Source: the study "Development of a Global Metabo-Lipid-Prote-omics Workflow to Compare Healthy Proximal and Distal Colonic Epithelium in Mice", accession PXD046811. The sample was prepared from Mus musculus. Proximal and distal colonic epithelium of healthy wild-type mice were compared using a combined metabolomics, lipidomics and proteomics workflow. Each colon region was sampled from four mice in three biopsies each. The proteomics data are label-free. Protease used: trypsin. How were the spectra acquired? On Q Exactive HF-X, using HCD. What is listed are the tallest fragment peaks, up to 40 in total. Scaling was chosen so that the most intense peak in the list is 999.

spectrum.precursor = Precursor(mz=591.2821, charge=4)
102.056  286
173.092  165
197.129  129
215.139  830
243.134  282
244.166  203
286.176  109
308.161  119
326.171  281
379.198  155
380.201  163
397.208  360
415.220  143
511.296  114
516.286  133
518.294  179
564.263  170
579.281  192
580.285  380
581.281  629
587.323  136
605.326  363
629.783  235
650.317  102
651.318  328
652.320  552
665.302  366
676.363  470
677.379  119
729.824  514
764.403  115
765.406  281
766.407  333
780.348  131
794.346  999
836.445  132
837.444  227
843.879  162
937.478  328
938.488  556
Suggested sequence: RQAQQDRDEMAEEVASGNLSK [0.90]
PTMs: none; Precursor mass error: +0.6 ppm; From protein: Myosin-14 (Myh14, Q6URW6); Taxon: Mus musculus; Order not fixed by the main ion series: R1-E9, G17-K21
What each peak is:
102.056  286 (Imm-E)
173.092  165 (?)
197.129  129 (?)
215.139  830 (?)
243.134  282 (?)
244.166  203 (?)
286.176  109 (?)
308.161  119 (?)
326.171  281 (?)
379.198  155 (?)
380.201  163 (?)
397.208  360 (?)
415.220  143 (?)
511.296  114 (?)
516.286  133 (?)
518.294  179 (y5+)
564.263  170 (b9++)
579.281  192 (?)
580.285  380 (?)
581.281  629 (?)
587.323  136 (?)
605.326  363 (y6+)
629.783  235 (b10++)
650.317  102 (?)
651.318  328 (?)
652.320  552 (?)
665.302  366 (b11++)
676.363  470 (y7+)
677.379  119 (?)
729.824  514 (b12++)
764.403  115 (?)
765.406  281 (?)
766.407  333 (?)
780.348  131 (?)
794.346  999 (b13++)
836.445  132 (?)
837.444  227 (?)
843.879  162 (b14++)
937.478  328 (?)
938.488  556 (?)